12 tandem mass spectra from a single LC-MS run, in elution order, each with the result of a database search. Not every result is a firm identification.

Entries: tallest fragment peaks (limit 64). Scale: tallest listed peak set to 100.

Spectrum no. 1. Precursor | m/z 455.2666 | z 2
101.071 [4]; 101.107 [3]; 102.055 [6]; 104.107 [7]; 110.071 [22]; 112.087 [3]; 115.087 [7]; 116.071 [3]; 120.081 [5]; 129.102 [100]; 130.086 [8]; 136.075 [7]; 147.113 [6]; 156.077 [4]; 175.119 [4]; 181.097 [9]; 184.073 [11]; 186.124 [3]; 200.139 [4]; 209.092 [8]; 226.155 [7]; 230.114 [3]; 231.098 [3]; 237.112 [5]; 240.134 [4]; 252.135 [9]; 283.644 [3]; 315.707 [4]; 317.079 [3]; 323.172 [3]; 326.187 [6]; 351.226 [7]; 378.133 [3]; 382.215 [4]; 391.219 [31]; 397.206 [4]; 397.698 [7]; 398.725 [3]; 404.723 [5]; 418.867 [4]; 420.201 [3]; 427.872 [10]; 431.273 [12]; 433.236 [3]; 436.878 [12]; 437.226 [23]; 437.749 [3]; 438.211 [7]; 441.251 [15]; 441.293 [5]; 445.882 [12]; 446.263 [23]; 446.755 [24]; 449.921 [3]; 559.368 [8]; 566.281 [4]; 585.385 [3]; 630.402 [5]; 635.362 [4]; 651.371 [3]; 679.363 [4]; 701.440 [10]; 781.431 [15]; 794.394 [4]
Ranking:
1. [Gln->pyro-Glu]-QPAAKRQK, strong, 95%
Backbone bonds with an ion: 6 of 7
Protein match: Metastasis-associated protein MTA2 (MTA2, O94776)
Precursor neutral mass: 908.519 Da
Fragment ions:
147.113  y1
431.273  y3
559.368  y4
630.402  y5
315.707  y5 2+
701.440  y6
351.226  y6 2+
209.092  b2
240.134  b5 2+
635.362  b6
382.215  b7 2+
129.102  y1-H2O
130.086  y1-NH3
181.097  a2
252.135  a3
446.263  precursor-H2O 2+
446.755  precursor-NH3 2+
101.071  imm. Q
101.107  imm. K
112.087  imm. R-NH3

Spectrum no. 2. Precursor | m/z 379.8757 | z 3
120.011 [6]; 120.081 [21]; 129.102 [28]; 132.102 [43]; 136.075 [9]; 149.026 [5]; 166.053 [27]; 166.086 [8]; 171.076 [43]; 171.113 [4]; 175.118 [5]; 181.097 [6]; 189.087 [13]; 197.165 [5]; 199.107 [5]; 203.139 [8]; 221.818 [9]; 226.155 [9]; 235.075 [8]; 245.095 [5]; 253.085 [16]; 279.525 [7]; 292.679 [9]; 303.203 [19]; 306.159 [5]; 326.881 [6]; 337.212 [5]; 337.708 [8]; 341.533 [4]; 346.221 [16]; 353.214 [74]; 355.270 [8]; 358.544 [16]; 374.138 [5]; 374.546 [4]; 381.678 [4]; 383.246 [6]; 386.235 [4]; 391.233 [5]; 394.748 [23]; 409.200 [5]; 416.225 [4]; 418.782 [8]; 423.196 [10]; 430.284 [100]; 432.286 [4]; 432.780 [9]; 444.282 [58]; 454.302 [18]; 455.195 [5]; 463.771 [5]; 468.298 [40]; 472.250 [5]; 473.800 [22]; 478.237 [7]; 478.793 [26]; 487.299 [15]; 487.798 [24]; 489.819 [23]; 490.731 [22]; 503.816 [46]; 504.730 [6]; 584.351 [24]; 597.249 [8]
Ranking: unknown
Precursor neutral mass: 1136.605 Da

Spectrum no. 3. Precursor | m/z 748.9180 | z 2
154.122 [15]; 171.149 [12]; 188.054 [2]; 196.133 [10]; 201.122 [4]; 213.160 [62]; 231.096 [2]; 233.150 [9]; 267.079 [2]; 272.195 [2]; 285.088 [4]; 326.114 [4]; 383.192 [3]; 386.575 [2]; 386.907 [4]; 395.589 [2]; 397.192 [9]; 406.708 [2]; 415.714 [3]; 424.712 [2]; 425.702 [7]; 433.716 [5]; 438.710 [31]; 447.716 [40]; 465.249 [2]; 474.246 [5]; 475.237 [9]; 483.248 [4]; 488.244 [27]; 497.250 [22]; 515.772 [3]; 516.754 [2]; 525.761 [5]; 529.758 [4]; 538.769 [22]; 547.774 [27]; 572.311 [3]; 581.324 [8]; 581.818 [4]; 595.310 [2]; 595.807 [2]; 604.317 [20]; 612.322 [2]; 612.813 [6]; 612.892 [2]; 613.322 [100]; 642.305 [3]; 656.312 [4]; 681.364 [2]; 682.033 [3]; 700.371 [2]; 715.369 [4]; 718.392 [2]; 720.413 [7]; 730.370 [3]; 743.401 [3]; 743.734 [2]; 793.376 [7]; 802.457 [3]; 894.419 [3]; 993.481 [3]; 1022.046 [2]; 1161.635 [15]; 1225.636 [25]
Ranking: no confident match
Precursor neutral mass: 1495.821 Da

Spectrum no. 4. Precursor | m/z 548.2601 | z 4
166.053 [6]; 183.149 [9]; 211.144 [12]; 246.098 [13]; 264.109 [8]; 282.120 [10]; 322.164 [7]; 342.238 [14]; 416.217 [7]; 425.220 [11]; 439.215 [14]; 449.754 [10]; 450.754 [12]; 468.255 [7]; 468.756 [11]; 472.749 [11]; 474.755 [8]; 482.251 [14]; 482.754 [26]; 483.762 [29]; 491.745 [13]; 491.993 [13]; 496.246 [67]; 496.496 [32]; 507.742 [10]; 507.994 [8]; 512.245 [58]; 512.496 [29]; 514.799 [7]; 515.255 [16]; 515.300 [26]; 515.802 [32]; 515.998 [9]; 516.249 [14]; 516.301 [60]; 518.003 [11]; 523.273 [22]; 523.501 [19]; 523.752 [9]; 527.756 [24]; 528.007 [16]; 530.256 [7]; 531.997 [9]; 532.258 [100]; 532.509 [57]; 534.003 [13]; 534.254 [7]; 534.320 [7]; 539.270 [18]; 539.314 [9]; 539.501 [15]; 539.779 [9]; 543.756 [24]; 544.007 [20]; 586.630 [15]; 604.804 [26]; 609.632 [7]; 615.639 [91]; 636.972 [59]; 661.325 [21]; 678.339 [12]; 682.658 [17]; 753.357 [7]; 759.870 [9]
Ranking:
1. GSHSM[Oxidation]RYFYTSVSRPGRGE, strong, 90%
Backbone bonds with an ion: 9 of 18
Protein match: HLA class I histocompatibility antigen, B alpha chain (HLA-B, P01889)
Precursor neutral mass: 2189.011 Da
Fragment ions:
515.255  y5
472.749  y9 2+
523.273  y10 2+
604.804  y11 2+
678.339  y12 2+
759.870  y13 2+
636.972  y16 3+
682.658  y17 3+
512.245  y17 4+
534.003  y18 4+
282.120  b3
264.109  b3-H2O
532.258  precursor-CH4SO 4+
543.756  precursor-H2O 4+
544.007  precursor-NH3 4+
512.496  y17 4+ M+1
532.509  precursor-CH4SO 4+ M+1
534.254  y18 4+ M+1

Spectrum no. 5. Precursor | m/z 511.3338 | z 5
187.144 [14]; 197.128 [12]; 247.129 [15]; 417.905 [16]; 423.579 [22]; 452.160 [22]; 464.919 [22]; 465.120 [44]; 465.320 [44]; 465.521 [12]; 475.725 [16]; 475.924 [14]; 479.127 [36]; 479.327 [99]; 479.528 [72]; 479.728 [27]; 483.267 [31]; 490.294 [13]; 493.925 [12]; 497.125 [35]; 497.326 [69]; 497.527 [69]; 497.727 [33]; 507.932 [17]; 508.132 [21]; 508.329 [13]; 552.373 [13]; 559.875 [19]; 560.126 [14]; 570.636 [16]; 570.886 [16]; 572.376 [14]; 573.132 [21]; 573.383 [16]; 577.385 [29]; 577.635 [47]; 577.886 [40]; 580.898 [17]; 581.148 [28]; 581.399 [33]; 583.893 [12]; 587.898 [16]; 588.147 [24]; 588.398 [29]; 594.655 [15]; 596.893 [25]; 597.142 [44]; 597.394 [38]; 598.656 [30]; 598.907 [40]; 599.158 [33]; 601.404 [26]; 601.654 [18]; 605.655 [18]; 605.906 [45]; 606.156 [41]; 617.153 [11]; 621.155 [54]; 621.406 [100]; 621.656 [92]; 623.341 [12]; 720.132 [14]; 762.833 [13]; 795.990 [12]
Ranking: no reliable match
Precursor neutral mass: 2551.633 Da

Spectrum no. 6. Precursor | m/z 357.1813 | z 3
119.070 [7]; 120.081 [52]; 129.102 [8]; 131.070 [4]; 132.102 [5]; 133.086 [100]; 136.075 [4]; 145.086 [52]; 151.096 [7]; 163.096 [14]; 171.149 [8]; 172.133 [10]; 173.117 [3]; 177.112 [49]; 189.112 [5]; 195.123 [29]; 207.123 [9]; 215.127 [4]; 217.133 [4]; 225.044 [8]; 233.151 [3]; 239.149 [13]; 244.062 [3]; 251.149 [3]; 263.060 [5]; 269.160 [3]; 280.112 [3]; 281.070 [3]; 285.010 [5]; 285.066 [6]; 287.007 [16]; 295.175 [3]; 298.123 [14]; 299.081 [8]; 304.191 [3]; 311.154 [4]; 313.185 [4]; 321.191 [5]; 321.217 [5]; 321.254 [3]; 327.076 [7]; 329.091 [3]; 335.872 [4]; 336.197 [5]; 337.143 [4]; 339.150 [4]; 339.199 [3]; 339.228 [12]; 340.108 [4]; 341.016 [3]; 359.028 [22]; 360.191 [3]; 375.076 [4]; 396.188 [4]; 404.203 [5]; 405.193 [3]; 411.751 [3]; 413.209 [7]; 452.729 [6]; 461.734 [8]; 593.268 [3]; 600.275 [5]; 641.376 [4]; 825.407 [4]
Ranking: unassigned
Precursor neutral mass: 1068.522 Da

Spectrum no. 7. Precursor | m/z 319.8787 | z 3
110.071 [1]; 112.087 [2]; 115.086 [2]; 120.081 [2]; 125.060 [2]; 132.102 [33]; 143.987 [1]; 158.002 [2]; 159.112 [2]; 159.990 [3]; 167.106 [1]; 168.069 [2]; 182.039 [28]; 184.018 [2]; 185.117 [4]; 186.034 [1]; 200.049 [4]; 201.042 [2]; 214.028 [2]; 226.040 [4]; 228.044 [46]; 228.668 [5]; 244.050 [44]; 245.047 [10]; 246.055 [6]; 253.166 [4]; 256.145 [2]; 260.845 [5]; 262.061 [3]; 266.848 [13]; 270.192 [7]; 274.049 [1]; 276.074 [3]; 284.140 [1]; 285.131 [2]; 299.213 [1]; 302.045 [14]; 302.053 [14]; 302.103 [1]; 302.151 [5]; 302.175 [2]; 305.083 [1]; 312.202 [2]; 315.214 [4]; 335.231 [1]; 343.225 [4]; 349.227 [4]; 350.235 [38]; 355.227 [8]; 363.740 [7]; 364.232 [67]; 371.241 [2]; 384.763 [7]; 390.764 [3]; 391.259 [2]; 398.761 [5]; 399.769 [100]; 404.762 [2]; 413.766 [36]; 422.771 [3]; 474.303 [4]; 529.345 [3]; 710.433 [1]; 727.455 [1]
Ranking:
1. LRTIRSVL, strong, 95%
Backbone bonds with an ion: 6 of 7
Protein match: Polypeptide N-acetylgalactosaminyltransferase 14 (GALNT14, Q96FL9)
Precursor neutral mass: 956.614 Da
Fragment ions:
132.102  y1
474.303  y4
422.771  y7 2+
270.192  b2
371.241  b3
727.455  b6
364.232  b6 2+
413.766  b7 2+
253.166  b2-NH3
312.202  b5-NH3 2+
710.433  b6-NH3
355.227  b6-H2O 2+
404.762  b7-H2O 2+
112.087  imm. R-NH3

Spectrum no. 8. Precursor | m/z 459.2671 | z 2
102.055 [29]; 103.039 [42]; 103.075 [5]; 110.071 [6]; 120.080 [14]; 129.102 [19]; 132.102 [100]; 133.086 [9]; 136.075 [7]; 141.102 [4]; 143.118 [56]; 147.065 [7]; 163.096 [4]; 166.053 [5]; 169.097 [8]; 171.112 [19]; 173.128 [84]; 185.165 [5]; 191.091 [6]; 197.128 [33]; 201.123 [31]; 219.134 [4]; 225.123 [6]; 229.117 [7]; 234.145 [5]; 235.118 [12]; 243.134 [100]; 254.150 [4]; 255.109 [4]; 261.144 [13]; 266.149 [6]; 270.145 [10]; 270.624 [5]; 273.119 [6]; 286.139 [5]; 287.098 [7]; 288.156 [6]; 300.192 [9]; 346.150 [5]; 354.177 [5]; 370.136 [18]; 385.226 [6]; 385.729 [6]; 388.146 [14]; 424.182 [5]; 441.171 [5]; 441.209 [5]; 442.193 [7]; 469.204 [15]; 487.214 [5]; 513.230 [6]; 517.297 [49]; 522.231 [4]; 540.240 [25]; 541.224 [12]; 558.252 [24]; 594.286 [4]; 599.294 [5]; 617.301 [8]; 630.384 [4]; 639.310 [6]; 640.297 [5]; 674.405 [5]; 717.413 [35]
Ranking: unknown
Precursor neutral mass: 916.520 Da

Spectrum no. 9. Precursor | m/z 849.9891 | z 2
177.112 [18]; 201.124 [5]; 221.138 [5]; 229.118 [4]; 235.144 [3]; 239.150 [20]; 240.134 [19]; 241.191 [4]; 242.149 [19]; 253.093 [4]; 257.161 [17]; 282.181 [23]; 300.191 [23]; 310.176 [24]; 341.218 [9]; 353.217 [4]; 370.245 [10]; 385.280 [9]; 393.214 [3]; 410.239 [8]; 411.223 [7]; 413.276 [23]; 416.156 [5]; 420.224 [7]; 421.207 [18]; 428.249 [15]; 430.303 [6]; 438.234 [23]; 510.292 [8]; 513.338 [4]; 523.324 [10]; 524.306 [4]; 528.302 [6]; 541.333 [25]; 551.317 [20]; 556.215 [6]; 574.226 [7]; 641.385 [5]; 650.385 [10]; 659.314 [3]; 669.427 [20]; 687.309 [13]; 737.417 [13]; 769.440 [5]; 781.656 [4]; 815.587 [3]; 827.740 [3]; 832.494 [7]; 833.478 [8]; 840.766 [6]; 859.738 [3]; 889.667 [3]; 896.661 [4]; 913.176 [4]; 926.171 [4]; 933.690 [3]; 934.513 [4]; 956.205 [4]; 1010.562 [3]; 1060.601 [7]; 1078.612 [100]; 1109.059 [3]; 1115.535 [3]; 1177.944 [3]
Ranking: unknown
Precursor neutral mass: 1697.964 Da

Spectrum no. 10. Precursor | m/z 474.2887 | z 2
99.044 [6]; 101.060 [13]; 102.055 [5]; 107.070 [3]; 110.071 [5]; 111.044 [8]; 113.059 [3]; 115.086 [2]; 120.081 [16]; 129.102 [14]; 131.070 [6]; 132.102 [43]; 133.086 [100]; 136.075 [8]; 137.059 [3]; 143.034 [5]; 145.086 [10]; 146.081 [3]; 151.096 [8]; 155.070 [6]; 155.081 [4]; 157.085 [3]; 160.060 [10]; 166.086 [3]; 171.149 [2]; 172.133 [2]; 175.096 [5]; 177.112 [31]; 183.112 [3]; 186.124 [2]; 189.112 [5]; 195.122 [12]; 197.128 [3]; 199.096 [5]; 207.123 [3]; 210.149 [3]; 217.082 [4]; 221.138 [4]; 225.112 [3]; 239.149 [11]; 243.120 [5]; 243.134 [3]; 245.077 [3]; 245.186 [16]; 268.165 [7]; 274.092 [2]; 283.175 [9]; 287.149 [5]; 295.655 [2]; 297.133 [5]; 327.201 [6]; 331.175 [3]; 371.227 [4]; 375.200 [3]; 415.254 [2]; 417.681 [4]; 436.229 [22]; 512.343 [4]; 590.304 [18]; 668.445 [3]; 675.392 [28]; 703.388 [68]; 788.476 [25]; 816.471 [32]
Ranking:
1. [Gln->pyro-Glu]-QPARPGLLL, moderate, 75%
Precursor neutral mass: 946.563 Da
Fragment ions:
132.102  y1
245.186  y2
512.343  y5
668.445  y6
436.229  b4
590.304  b6
295.655  b6 2+
703.388  b7
816.471  b8
675.392  a7
788.476  a8
268.165  internal PGL

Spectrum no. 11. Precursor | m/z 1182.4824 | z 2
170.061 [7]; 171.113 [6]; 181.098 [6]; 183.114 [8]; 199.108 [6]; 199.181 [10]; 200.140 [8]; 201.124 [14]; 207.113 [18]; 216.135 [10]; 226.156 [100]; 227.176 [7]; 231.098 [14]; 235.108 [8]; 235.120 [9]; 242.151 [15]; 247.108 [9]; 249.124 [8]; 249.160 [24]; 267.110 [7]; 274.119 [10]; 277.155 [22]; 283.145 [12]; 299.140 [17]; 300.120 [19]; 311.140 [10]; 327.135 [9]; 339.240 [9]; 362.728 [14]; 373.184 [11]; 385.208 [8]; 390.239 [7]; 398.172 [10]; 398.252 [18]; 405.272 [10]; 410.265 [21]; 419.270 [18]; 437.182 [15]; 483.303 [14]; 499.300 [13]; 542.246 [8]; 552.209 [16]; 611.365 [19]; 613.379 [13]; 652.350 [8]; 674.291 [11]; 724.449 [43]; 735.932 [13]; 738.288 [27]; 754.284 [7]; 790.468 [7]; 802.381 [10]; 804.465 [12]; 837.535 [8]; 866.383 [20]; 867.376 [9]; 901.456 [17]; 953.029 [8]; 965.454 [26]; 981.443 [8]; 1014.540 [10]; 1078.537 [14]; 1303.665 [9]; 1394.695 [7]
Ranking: not identified
Precursor neutral mass: 2362.950 Da

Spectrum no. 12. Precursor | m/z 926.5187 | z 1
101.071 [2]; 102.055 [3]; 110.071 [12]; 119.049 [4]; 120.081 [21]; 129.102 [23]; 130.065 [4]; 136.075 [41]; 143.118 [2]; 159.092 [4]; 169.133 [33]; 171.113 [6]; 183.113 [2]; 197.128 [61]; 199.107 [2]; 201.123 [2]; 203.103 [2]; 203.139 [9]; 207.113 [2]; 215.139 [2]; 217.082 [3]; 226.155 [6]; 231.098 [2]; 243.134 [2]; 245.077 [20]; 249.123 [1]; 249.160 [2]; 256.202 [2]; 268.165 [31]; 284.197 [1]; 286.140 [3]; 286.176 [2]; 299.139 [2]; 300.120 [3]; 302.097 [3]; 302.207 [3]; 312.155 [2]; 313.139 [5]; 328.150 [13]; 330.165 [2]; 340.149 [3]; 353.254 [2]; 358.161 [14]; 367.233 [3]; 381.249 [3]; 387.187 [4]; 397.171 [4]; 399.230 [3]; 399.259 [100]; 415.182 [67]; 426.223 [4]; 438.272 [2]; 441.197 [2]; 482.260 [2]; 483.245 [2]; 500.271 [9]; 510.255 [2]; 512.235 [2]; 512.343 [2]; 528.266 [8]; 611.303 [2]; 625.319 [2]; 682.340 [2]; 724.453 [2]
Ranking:
1. DEIGIPVAL, strong, 95%
Backbone bonds with an ion: 6 of 8
Protein match: Signal peptide peptidase-like 2B (SPPL2B, Q8TCT7)
Precursor neutral mass: 925.511 Da
Fragment ions:
203.139  y2
302.207  y3
399.259  y4
512.343  y5
245.077  b2
358.161  b3
415.182  b4
528.266  b5
625.319  b6
284.197  y3-H2O
381.249  y4-H2O
397.171  b4-H2O
510.255  b5-H2O
217.082  a2
330.165  a3
387.187  a4
500.271  a5
268.165  internal GIP
367.233  internal GIPV
102.055  imm. E

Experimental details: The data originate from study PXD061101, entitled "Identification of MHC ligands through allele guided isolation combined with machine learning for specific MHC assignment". Taxonomy: Homo sapiens. Experimental condition: strain: LP-1; material: cell line MHC class I immunopeptides; extract: 50% acetonitrile C18 elution. The spectra come from peptides that were not subjected to protease digestion. Run on Q Exactive, fragmented with HCD.